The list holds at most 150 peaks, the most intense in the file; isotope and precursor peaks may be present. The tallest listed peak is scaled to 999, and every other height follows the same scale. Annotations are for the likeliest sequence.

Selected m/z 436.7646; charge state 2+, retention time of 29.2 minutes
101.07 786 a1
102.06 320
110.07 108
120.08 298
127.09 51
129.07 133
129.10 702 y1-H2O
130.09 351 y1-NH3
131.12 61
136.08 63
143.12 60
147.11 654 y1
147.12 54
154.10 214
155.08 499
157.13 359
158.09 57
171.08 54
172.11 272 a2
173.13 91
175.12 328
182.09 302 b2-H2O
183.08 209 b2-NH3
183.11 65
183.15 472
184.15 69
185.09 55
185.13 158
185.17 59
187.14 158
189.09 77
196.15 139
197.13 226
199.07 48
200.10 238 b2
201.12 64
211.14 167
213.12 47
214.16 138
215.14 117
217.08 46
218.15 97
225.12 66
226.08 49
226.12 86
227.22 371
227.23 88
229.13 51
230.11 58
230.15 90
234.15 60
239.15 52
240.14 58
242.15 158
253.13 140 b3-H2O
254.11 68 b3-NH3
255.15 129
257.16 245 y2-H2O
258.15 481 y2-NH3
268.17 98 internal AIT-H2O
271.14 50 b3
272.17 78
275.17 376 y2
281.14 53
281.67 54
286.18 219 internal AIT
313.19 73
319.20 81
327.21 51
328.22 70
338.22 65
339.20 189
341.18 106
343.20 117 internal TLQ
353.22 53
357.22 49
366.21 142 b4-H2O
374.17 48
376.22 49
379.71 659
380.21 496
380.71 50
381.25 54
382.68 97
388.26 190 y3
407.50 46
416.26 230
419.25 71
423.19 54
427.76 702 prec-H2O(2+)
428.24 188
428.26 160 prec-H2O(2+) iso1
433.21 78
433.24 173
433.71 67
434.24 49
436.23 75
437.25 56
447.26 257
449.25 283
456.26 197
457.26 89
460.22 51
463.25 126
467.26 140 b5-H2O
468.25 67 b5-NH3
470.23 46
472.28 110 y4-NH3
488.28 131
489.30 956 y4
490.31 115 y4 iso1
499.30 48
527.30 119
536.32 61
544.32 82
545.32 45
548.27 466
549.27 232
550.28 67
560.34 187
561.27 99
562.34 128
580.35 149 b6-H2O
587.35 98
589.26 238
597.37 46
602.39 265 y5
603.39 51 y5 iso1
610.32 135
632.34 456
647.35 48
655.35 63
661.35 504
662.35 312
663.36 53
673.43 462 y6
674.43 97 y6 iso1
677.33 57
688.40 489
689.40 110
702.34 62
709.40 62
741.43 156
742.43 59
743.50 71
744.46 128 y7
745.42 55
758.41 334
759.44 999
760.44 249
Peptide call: QAAITLQK
Reliability: near certain
Other contenders: none found
Formula: C38H69N11O12; Theoretical neutral mass: 871.5127 Da; Explained intensity: 35%; Protein: Unconventional myosin-Va isoform X2 (myo5ab, A0A8M3API9); Protein positions: 782-789

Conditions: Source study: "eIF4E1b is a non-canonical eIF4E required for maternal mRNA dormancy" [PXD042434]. Taxon: Danio rerio. The proteins underwent trypsin digestion. These are HCD spectra.